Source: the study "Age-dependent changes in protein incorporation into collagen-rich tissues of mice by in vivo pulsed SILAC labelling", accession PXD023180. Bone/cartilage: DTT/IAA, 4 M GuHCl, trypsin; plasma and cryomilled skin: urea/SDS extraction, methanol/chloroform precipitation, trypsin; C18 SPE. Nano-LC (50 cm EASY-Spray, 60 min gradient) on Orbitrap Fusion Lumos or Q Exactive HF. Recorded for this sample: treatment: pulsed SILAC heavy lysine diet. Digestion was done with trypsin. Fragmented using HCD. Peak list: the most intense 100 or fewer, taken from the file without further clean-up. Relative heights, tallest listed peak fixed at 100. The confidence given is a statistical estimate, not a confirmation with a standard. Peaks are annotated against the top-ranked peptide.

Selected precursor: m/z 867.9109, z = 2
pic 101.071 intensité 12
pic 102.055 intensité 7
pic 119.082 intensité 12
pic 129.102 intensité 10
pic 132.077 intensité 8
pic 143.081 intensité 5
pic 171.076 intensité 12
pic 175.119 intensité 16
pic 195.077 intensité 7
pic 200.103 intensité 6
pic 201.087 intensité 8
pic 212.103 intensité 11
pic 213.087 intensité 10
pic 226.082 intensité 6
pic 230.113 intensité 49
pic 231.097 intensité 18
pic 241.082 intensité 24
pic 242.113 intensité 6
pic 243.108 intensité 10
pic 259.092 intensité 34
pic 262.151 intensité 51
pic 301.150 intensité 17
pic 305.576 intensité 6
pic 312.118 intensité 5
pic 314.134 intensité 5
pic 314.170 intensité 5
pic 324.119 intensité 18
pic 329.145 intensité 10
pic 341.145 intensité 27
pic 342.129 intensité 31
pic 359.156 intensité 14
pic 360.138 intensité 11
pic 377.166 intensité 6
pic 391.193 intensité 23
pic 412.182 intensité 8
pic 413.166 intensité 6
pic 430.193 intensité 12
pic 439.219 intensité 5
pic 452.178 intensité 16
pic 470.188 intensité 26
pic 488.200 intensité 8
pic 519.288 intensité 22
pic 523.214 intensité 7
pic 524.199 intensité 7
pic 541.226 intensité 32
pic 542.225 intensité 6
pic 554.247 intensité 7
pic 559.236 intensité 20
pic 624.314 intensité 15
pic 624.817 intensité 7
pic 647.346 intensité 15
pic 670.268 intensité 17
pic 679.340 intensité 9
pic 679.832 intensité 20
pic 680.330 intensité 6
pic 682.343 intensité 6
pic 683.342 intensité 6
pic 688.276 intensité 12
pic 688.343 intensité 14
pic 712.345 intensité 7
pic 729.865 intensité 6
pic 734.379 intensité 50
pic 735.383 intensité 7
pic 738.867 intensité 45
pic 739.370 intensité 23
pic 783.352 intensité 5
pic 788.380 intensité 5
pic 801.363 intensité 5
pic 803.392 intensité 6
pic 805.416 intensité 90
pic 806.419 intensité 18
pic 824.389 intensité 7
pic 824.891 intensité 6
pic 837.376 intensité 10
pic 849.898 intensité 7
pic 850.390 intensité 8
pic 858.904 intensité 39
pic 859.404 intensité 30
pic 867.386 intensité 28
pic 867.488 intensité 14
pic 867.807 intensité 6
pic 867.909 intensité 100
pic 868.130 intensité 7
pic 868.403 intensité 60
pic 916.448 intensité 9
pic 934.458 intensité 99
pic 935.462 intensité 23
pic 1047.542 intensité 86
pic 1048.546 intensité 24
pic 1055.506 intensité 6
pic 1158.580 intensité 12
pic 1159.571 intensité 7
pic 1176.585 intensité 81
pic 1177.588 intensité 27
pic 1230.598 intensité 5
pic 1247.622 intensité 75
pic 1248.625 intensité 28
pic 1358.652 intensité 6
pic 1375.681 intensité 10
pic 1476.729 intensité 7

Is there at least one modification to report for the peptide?
No modification to report.

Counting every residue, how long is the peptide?
Peptide length = 15 residues.

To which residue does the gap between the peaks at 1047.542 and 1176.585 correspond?
The gap comes to 129.043. The residue that fits is glutamate (E), residue mass 129.043.

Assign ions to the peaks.
101.071 [imm(Q)], 102.055 [a1], 175.119 [y1], 200.103 [internal QA], 201.087 [internal AE], 212.103 [internal TQ-H2O], 230.113 [internal TQ], 231.097 [a2], 241.082 [b2-H2O], 259.092 [b2], 262.151 [y2], 301.150 [internal TQA], 314.170 [internal AEL], 329.145 [internal QAE], 341.145 [internal ETQ-H2O], 342.129 [b3-H2O], 359.156 [internal ETQ], 360.138 [b3], 391.193 [y3], 430.193 [internal ETQA], 470.188 [b4-H2O], 488.200 [b4], 519.288 [y4], 541.226 [b5-H2O], 542.225 [b5-H2O M+1], 559.236 [b5], 624.314 [y11(2+)], 624.817 [y11(2+) M+1], 647.346 [y5], 670.268 [b6-H2O], 679.340 [y12-H2O(2+)], 679.832 [y12-NH3(2+)], 680.330 [y12-NH3(2+) M+1], 688.276 [b6], 688.343 [y12(2+)], 729.865 [y13-H2O(2+)], 734.379 [y6], 735.383 [y6 M+1], 738.867 [y13(2+)], 739.370 [y13(2+) M+1], 783.352 [b7-H2O], 801.363 [b7], 803.392 [y14(2+)], 805.416 [y7], 806.419 [y7 M+1], 858.904 [prec-H2O(2+)], 859.404 [prec-H2O(2+) M+1], 867.909 [prec(2+)], 868.403 [prec(2+) M+1], 916.448 [y8-H2O], 934.458 [y8], 935.462 [y8 M+1], 1047.542 [y9], 1048.546 [y9 M+1], 1158.580 [y10-H2O], 1176.585 [y10], 1177.588 [y10 M+1], 1230.598 [y11-NH3], 1247.622 [y11], 1248.625 [y11 M+1], 1358.652 [y12-NH3], 1375.681 [y12], 1476.729 [y13]

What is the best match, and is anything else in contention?
EETQAELEASQKESR (0.99)

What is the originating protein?
Myosin-4 (Myh4, Q5SX39), residues 1465 to 1479.

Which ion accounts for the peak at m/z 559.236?
mz=559.236; ion=b5; description=the first 5 residues (EETQA), charge 1+